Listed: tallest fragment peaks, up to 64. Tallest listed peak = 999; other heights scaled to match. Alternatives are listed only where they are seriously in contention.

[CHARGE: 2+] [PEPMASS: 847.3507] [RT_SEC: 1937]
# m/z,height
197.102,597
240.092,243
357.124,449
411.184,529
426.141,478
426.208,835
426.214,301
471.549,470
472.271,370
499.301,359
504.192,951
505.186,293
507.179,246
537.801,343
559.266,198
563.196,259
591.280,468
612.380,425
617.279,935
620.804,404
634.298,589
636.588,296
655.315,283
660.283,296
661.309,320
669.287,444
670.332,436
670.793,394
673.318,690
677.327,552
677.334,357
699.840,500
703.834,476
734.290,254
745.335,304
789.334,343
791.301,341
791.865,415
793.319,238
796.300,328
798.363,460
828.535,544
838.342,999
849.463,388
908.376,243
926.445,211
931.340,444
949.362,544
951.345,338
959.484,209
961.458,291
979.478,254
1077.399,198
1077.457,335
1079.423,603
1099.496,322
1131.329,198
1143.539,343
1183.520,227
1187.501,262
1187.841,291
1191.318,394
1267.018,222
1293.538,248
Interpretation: LY(ph)FLQC(cam)ETC(cam)HSR (99%)
Explained intensity: 25% | Cleavages seen: 6 of 11 | Precursor neutral mass: 1692.687 Da | Stretches of unproven order: L1-Y2, T8-R12
Fragment matches:
- b2, 357.124
- b3, 504.192
- b4, 617.279
- y5, 660.283
- y10++, 669.287
- b5, 745.335
- y6, 789.334
- prec-H3PO4++, 798.363
- prec-H2O++, 838.342
- y7-H2O, 931.340
- y7, 949.362
- y8, 1077.399

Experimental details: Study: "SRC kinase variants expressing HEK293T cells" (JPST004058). Sample: Homo sapiens. Sample details: strain: HEK293T; material: cell lysate; extract: TiO2 phosphopeptide enrichment. enzyme=trypsin.